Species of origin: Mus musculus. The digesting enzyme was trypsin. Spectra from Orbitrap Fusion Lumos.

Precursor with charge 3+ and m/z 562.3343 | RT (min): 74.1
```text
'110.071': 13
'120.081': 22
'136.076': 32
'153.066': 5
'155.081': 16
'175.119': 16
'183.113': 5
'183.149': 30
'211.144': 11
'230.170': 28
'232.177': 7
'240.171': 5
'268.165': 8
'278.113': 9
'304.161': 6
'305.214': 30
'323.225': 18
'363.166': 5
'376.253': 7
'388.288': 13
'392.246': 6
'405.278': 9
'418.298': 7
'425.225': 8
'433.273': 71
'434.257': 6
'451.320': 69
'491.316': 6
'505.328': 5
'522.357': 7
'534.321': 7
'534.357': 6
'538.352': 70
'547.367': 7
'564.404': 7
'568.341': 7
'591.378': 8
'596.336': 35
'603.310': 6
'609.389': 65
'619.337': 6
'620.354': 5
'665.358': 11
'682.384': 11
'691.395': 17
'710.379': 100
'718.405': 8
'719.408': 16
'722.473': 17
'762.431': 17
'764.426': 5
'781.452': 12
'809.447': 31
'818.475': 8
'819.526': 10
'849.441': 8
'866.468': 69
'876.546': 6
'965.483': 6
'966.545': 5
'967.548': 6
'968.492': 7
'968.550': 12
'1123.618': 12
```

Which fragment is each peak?
y1 +K[TMTpro] 451.320
y2 +S 538.352
y3 +A 609.389
y4 +L 722.473
y5 +P 819.526
y6 +G 876.546
b1 +[TMTpro]-Q 433.273
b2 +Y 596.336
b3 +N 710.379
b4 +V 809.447
b5 +G 866.468
y3-H2O 591.378
b5-NH3 849.441
a1 405.278
a2 568.341
a3 682.384
a4 781.452
internal GP 155.081
internal PL-CO 183.149
internal PL 211.144
internal GPL 268.165
internal YN 278.113
imm Y 136.076
whole tag 305.214

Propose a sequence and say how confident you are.
[TMTpro]-QYNVGPLASK[TMTpro]
Reliability: 99%

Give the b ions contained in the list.
b1, b2, b3, b4 and b5.

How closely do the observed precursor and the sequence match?
Against the calculated m/z of 562.3341, the error is +0.3 ppm.